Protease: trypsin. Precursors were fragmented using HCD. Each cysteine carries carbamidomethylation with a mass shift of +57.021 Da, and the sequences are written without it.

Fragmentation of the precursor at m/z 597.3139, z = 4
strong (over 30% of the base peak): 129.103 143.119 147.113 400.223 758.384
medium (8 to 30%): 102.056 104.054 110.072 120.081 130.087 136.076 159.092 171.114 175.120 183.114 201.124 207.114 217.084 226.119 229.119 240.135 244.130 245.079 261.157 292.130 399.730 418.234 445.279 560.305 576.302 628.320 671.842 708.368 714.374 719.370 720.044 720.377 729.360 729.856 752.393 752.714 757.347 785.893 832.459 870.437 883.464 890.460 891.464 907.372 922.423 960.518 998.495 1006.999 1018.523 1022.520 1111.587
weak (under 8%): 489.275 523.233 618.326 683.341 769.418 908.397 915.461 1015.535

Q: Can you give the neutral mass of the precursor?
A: A neutral mass of 2385.226 Da follows from (m/z − 1.00728) × 4.

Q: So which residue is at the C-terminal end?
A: K (lysine).

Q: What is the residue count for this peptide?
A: Length: 20 residues.

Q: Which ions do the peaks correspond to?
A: 147.11 (y1), 261.16 (y2), 445.28 (y4), 560.31 (y5), 1018.52 (y9), 720.04 (y18+++), 758.38 (y19+++), 229.12 (b2), 870.44 (b7), 1111.59 (b9), 785.89 (b13++), 1007.00 (b17++), 129.10 (y1-H2O), 130.09 (y1-NH3), 244.13 (y2-NH3), 399.73 (y7-H2O++), 400.22 (y7-NH3++), 719.37 (b12-H2O++), 998.50 (b17-NH3++), 201.12 (a2), 102.06 (imm(E)), 720.38 (y18+++ 13C)

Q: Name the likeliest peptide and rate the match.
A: {"IDELNRELQKESDQKDALNK": "firm, 99%"}
Likely co-fragmented peptide: AYGALTENVTR (2+), giving 175.12 (y1), 292.13 (b3), 618.33 (y5), 832.46 (y7), 960.52 (y9)